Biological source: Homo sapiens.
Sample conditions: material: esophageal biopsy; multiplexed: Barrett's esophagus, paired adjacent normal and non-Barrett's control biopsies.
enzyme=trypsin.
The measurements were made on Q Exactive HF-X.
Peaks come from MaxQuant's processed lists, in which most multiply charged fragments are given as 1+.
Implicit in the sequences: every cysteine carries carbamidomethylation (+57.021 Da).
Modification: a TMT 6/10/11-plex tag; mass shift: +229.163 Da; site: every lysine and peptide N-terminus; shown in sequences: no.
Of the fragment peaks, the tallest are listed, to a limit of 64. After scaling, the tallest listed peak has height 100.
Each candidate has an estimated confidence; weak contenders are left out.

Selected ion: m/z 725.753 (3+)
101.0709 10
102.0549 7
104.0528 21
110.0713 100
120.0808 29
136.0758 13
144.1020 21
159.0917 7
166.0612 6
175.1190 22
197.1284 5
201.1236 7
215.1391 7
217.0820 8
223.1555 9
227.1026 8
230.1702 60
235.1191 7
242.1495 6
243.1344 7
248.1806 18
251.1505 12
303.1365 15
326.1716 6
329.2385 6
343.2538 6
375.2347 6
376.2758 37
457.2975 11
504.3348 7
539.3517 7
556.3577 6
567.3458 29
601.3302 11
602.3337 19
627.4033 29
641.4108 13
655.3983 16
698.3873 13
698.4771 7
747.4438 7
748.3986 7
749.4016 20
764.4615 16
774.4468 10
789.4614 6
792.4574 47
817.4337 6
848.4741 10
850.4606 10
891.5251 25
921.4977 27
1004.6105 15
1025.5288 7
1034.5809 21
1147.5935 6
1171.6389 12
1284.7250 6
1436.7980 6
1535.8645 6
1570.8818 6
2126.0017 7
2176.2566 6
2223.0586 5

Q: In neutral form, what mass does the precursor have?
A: From (m/z − 1.00728) × 3 we get 2174.237 Da.

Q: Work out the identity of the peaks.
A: 101.0709 immonium Q, 104.0528 immonium M, 110.0713 immonium H, 120.0808 immonium F, 175.1190 y(1), 223.1555 int IH-28, 230.1702 cleaved tag, 251.1505 int IH, 329.2385 b(1), 457.2975 b(2), 627.4033 a(4), 655.3983 b(4), 764.4615 a(5), 774.4468 b(5)-18, 792.4574 b(5), 850.4606 y(8), 891.5251 b(6), 921.4977 y(9), 1004.6105 b(7), 1034.5809 y(10), 1171.6389 y(11), 1284.7250 y(12)

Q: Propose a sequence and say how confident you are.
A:
#1 VQPTHVIHLAAMVGGLFR [99%]

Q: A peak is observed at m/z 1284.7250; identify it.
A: The peak at m/z 1284.7250 belongs to y(12), i.e. the last 12 residues (IHLAAMVGGLFR), charge 1+.

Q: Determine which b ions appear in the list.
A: b1, b2, b4, b5, b6 and b7.